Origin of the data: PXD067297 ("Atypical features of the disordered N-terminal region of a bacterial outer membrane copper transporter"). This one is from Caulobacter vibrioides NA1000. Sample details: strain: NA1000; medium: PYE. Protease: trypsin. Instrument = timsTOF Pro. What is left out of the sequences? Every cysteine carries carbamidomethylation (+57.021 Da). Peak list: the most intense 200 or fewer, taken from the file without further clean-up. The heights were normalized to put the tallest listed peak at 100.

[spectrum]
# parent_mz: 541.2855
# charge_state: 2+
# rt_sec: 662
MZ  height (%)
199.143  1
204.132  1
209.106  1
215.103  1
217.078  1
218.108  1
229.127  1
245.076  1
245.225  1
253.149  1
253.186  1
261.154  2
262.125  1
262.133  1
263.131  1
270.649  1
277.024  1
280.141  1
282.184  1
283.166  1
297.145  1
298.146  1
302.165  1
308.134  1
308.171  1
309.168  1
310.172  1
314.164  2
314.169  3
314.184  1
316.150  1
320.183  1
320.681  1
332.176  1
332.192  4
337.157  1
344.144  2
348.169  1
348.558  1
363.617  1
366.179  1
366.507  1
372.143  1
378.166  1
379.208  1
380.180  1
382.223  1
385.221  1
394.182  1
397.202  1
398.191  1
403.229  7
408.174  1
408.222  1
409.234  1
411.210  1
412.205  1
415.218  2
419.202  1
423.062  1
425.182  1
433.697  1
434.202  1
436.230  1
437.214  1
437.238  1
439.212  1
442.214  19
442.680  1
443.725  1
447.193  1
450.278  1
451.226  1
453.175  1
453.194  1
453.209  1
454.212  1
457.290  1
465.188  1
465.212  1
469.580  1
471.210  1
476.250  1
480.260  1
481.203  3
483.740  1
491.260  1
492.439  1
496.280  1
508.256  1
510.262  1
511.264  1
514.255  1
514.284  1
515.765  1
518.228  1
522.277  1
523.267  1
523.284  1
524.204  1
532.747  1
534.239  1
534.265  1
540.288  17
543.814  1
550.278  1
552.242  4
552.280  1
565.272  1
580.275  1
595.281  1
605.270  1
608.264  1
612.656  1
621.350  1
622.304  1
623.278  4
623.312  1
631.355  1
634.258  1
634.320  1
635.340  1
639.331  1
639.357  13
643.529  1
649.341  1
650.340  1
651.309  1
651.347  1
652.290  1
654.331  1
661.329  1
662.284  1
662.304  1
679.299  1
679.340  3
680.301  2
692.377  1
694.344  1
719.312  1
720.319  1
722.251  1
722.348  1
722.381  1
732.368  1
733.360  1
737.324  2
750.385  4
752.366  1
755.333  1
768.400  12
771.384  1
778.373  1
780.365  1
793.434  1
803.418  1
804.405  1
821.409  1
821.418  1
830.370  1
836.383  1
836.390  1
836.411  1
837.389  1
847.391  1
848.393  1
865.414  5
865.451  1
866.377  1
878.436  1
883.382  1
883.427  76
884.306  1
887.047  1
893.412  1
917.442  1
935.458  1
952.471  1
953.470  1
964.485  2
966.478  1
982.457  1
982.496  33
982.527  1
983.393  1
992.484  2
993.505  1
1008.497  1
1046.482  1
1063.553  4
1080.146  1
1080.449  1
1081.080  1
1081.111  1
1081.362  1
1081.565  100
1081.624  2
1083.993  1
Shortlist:
1. VVDEVHAAGGK 99%
Monoisotopic mass: 1080.5564 Da | Bonds covered: 10 of 10 | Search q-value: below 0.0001 | Observed mass: 1080.556 Da | Order not fixed by the main ion series: none
Explained peaks: y2 (204.132); y3 (261.154); y4 (332.192); y5 (403.229); y6++ (270.649); y7 (639.357); y7++ (320.183); y8 (768.400); y9 (883.427); y9++ (442.214); y10 (982.496); b2 (199.143); b3 (314.169); b6 (679.340); b7 (750.385); b8 (821.418); b8++ (411.210); b9 (878.436); b10 (935.458); y4-H2O (314.184); y6-NH3 (523.267); y6-NH3++ (262.133); y9-H2O (865.414); y10-H2O (964.485); b6-H2O (661.329); b7-H2O (732.368); b10-H2O (917.442); a6 (651.347); a7 (722.381); precursor (1081.565); int VD (215.103); int DE (245.076); int HAA (280.141); int VHA (308.171); int VDE (344.144); int EVH-H2O (348.169); int EVH (366.179); int VHAA (379.208); int EVHA (437.214); int DEVH (481.203)